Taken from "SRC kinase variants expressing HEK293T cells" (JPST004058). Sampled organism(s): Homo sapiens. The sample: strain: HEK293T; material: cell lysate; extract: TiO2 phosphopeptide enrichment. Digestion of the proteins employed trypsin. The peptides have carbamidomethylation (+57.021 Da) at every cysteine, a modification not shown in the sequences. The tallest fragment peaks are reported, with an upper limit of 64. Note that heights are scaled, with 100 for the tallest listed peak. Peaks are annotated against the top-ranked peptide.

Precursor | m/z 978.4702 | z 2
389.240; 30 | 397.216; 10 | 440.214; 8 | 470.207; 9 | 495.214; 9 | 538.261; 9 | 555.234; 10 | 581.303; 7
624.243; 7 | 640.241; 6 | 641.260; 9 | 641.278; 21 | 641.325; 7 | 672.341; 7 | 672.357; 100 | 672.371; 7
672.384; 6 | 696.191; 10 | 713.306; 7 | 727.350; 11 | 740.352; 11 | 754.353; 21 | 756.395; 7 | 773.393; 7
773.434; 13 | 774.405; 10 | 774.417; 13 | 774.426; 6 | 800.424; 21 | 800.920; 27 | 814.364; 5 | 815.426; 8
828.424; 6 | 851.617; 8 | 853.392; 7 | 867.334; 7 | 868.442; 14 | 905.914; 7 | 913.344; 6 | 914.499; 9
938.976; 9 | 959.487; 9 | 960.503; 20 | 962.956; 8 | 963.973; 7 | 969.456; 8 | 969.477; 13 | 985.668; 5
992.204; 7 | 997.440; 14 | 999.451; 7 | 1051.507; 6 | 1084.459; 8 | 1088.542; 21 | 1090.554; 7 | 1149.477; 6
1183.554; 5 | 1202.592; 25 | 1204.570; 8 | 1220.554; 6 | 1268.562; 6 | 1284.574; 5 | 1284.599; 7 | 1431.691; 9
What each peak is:
- 389.240: y3
- 672.357: y6
- 773.393: y7
- 959.487: y9
- 1088.542: y10
- 1202.592: y11
- 800.424: y15^2+
- 470.207: b3
- 641.278: b5
- 754.353: b6
- 997.440: b8
- 1084.459: b9
- 1183.554: b10
- 1284.599: b11
- 624.243: b5-NH3
- 969.456: precursor-H2O^2+
- 800.920: y15^2+ M+1
First choice: LY(+79.97)IGNLNESVTPADLEK, probability 99%
Modifications: phosphorylation on Y2
Formula: C83H135N20O32P
Monoisotopic mass: 1954.9289 Da
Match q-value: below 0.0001
Taxon: Homo sapiens
Measured neutral mass: 1954.926 Da